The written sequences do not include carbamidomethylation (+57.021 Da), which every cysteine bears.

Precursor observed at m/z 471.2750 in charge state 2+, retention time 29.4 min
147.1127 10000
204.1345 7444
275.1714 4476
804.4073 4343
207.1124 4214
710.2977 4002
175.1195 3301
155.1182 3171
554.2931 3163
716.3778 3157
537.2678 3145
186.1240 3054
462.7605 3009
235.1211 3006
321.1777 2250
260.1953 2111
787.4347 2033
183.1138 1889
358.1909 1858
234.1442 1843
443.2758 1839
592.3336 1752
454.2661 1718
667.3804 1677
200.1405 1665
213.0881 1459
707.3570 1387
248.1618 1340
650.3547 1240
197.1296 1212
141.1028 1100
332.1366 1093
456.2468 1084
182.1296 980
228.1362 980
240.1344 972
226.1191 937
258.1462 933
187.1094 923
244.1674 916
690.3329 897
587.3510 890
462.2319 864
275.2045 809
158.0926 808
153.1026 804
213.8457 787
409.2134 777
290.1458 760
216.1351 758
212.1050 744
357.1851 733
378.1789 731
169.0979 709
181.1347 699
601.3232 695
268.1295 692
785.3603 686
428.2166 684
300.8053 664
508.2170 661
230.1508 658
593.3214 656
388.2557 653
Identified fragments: y1+ = 147.1127; y2+ = 204.1345; y3+ = 275.1714; y4+ = 388.2557; y6+ = 587.3510; y8+ = 787.4347; b1+ = 155.1182; b5+ = 554.2931; b6+ = 667.3804; y2-H2O+ = 186.1240; y2-NH3+ = 187.1094; y3-NH3+ = 258.1462; b5-NH3+ = 537.2678; b6-NH3+ = 650.3547; parent-NH3++ = 462.7605
Plausible peptides:
- (+26)-KAEAQIAGK, 90%
PTMs: an acetaldehyde adduct on the N-terminus; Mass error: +1.3 ppm; Matched intensity: 40%; Measured neutral mass: 940.535 Da

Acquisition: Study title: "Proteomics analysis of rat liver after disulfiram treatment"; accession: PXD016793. This sample is of Rattus norvegicus origin. The sample: strain: Sprague-Dawley; material: liver; treatment: disulfiram; dose: 100 mg/kg body weight; medium: standard diet; time: 12 weeks. enzyme=trypsin. Instrument: Q Exactive; fragmentation: HCD.